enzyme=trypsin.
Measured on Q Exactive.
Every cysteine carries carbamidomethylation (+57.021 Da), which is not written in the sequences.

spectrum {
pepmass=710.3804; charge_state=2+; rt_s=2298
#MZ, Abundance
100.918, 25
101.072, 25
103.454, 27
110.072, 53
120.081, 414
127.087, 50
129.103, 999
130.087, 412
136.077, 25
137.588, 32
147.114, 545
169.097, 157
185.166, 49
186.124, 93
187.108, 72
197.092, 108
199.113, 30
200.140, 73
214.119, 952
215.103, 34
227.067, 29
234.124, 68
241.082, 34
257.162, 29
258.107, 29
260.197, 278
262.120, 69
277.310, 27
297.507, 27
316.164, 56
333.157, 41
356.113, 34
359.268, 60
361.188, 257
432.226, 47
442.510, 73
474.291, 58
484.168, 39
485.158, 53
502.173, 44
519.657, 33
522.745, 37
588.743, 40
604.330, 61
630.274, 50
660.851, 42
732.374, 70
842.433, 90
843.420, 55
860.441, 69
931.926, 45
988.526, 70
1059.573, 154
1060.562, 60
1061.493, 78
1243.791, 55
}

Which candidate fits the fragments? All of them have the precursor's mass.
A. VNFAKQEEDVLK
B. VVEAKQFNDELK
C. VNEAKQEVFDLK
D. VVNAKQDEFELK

VNFAKQEEDVLK, candidate A.

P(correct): 0.99
Fragment annotation:
ion	m/z
imm Q	101.072
imm F	120.081
y(1)-H2O	129.103
y(1)-NH3	130.087
y(1)	147.114
a(2)	186.124
DV-CO internal	187.108
b(2)-NH3	197.092
AK internal	200.140
b(2)	214.119
DV internal	215.103
NF-CO internal	234.124
KQ internal	257.162
QE internal	258.107
y(2)	260.197
NF internal	262.120
NFA internal	333.157
y(3)	359.268
b(3)	361.188
b(4)	432.226
y(4)	474.291
b(9)-NH3++	522.745
y(11)++	660.851
y(6)	732.374
y(7)-H2O	842.433
y(7)-NH3	843.420
y(7)	860.441
y(8)	988.526
y(9)	1059.573
b(9)	1061.493